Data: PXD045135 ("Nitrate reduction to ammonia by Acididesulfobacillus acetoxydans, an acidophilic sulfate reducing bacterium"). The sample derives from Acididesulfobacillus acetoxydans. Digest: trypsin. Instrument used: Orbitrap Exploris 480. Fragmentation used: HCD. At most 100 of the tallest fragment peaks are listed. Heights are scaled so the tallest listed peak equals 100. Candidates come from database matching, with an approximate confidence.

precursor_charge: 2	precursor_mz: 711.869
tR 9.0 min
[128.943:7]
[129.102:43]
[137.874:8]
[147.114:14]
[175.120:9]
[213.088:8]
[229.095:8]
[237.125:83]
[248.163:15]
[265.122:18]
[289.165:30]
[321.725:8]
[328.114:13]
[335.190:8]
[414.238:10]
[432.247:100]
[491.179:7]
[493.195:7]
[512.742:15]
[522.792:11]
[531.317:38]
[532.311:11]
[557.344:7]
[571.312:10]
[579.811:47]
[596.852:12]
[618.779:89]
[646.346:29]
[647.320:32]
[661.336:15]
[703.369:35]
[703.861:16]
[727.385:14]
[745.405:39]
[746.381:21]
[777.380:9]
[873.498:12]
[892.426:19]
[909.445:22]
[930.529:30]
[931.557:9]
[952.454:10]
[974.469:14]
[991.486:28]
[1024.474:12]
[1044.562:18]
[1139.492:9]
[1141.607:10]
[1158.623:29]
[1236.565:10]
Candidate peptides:
1) TYNNGKVDVPSTK, probability 99%
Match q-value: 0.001; Source protein: Multiple sugar-binding periplasmic receptor ChvE (DEACI_0417, A0A8S0WW24); Location: 337-349; Protein's organism: Acididesulfobacillus acetoxydans; Measured neutral mass: 1421.723 Da; Peptide ends: one end was not made by the enzyme; Order not shown by the fragments: none
Fragment assignments: 432.247 (y(4)); 237.125 (a(2)); 579.811 (y(11)^2); 129.102 (y(1)-H2O); 745.405 (y(7)); 531.317 (y(5)); 930.529 (y(9)); 1158.623 (y(11)); 646.346 (y(6)); 991.486 (b(9)); 892.426 (b(8)); 1044.562 (y(10)); 265.122 (b(2)); 661.336 (y(12)^2); 248.163 (y(2)); 974.469 (b(9)-NH3); 147.114 (y(1)); 727.385 (y(7)-H2O); 873.498 (y(8)); 522.792 (y(10)^2); 414.238 (y(4)-H2O); 1141.607 (y(11)-NH3); 777.380 (b(7)); 335.190 (y(3)); 229.095 (internal NN); 493.195 (b(4))